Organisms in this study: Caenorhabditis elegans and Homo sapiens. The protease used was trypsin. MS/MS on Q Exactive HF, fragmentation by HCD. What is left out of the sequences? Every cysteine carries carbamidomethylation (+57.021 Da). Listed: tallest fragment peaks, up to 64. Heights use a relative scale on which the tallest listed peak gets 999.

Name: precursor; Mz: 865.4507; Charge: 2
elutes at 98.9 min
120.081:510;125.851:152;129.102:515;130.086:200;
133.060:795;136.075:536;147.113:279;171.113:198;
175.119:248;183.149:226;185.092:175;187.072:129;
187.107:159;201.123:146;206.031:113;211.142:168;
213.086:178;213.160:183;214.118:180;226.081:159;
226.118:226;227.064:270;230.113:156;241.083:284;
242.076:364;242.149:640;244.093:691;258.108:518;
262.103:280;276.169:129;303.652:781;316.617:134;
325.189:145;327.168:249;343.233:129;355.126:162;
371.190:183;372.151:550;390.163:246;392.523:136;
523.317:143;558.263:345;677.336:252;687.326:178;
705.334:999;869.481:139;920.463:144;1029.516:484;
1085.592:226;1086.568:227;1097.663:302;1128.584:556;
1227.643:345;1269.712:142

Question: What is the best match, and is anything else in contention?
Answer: SVYAHFPINVVIQEN (very high)

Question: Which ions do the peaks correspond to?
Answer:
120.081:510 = F immonium;125.851:152 = ?;129.102:515 = ?;130.086:200 = ?;
133.060:795 = y1+;136.075:536 = Y immonium;147.113:279 = ?;171.113:198 = ?;
175.119:248 = ?;183.149:226 = int PI-CO;185.092:175 = ?;187.072:129 = ?;
187.107:159 = b2+;201.123:146 = ?;206.031:113 = ?;211.142:168 = int PI;
213.086:178 = ?;213.160:183 = int VI;214.118:180 = int NV;226.081:159 = ?;
226.118:226 = ?;227.064:270 = ?;230.113:156 = int QE-CO;241.083:284 = ?;
242.076:364 = ?;242.149:640 = int IQ;244.093:691 = y2-H2O+;258.108:518 = int QE;
262.103:280 = y2+;276.169:129 = ?;303.652:781 = ?;316.617:134 = ?;
325.189:145 = int PIN;327.168:249 = ?;343.233:129 = ?;355.126:162 = ?;
371.190:183 = int IQE;372.151:550 = y3-H2O+;390.163:246 = y3+;392.523:136 = ?;
523.317:143 = ?;558.263:345 = b5+;677.336:252 = a6+;687.326:178 = b6-H2O+;
705.334:999 = b6+;869.481:139 = ?;920.463:144 = ?;1029.516:484 = b9+;
1085.592:226 = ?;1086.568:227 = ?;1097.663:302 = ?;1128.584:556 = b10+;
1227.643:345 = b11+;1269.712:142 = ?

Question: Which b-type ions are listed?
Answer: b2, b5, b6, b9, b10 and b11.

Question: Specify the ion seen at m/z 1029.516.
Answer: The peak at m/z 1029.516 is b9+: the first 9 residues (SVYAHFPIN), charge 1+.